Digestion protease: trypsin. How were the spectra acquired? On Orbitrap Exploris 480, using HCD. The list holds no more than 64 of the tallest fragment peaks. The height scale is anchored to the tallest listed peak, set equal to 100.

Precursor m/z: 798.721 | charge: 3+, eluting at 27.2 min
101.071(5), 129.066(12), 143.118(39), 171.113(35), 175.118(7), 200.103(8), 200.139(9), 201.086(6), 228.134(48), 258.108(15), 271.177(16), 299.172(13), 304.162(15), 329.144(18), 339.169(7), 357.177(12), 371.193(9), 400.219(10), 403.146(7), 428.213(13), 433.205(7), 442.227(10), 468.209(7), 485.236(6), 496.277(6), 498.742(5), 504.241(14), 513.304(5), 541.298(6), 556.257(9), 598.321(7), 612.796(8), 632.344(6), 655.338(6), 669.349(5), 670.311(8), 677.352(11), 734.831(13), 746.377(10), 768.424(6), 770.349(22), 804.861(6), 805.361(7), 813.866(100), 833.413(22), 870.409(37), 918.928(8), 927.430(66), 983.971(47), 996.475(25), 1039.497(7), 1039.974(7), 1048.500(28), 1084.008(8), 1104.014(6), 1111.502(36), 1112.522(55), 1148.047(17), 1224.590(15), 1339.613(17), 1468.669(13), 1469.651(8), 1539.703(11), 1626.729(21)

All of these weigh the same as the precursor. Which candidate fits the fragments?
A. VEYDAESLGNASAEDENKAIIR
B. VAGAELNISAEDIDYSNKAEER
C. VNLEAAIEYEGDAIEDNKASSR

Option B: VAGAELNISAEDIDYSNKAEER. b and y ion matches: 2 for A, 34 for B and 3 for C.

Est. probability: 99%
Marked peaks:
- 175.12: y(1)
- 304.16: y(2)
- 433.21: y(3)
- 504.24: y(4)
- 746.38: y(6)
- 833.41: y(7)
- 996.48: y(8)
- 498.74: y(8)^2
- 1111.50: y(9)
- 556.26: y(9)^2
- 1224.59: y(10)
- 612.80: y(10)^2
- 1339.61: y(11)
- 670.31: y(11)^2
- 1468.67: y(12)
- 734.83: y(12)^2
- 1539.70: y(13)
- 770.35: y(13)^2
- 1626.73: y(14)
- 813.87: y(14)^2
- 870.41: y(15)^2
- 927.43: y(16)^2
- 983.97: y(17)^2
- 1048.50: y(18)^2
- 1084.01: y(19)^2
- 1112.52: y(20)^2
- 1148.05: y(21)^2
- 171.11: b(2)
- 228.13: b(3)
- 299.17: b(4)
- 428.21: b(5)
- 541.30: b(6)
- 655.34: b(7)
- 768.42: b(8)
- 804.86: y(14)-18^2
- 805.36: y(14)-17^2
- 1039.50: y(18)-18^2
- 1039.97: y(18)-17^2
- 1104.01: y(20)-17^2
- 143.12: a(2)
- 200.14: a(3)
- 271.18: a(4)
- 400.22: a(5)
- 513.30: a(6)
- 101.07: int AG-28
- 129.07: int AG
- 200.10: int AGA
- 201.09: int AE
- 258.11: int GAE
- 329.14: int AGAE
- 339.17: int ELN-18
- 357.18: int ELN
- 371.19: int GAEL
- 403.15: int SAED